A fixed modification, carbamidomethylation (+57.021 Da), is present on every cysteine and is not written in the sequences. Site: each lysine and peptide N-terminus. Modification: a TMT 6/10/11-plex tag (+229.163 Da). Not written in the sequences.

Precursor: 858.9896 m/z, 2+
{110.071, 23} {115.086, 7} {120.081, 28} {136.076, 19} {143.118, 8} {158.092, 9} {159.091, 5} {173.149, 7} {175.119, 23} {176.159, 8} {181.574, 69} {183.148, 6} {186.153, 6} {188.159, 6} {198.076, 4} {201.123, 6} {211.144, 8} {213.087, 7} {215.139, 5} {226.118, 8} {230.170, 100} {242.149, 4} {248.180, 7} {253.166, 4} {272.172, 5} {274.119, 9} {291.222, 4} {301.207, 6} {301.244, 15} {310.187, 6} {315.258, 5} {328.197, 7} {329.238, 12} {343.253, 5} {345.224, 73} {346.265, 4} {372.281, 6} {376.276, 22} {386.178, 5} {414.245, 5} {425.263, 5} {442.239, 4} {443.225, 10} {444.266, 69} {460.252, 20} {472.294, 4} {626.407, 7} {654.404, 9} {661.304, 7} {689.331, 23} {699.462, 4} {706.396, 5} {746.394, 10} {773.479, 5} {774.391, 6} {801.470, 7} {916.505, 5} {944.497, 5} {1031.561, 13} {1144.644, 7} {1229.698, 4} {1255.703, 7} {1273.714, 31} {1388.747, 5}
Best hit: VDPLFTELLN(deam)GIR, probability 99%
Explained intensity: 58%; Bond coverage: 9 of 12; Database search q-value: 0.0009; From protein: Stalled ribosome sensor GCN1 (Gcn1, E9PVA8); Position in protein: 2381-2393; Organism: Mus musculus; Measured neutral mass: 1715.965 Da
Fragment ions:
tag ion: 230.170
y3: 345.224
b2: 444.266
y11: 1273.714
F immonium: 120.081
y1: 175.119
y4: 460.252
a1: 301.244
b7: 1031.561
b1: 329.238
y4-NH3: 443.225
y1-NH3: 158.092
b4: 654.404
internal PL: 211.144
internal DP: 213.087
b8: 1144.644
a4: 626.407
y3-NH3: 328.197
y11-H2O: 1255.703
b5: 801.470
internal PL-CO: 183.148
a5: 773.479
y12: 1388.747
y8: 916.505
y4-H2O: 442.239

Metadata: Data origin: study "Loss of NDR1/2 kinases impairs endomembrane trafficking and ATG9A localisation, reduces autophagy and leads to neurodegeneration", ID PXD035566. The sample was taken from Mus musculus. Sample conditions: strain: C57BL/6J background; material: hippocampus; time: postnatal day 20; extract: total proteome (phospho-enrichment flow-through), high-pH reversed-phase fraction; tmt mix: 5 control and 5 Ndr1/2 double knockout hippocampi; fraction: high-pH fraction 4. Protease: trypsin. Instrument: Orbitrap Eclipse, HCD.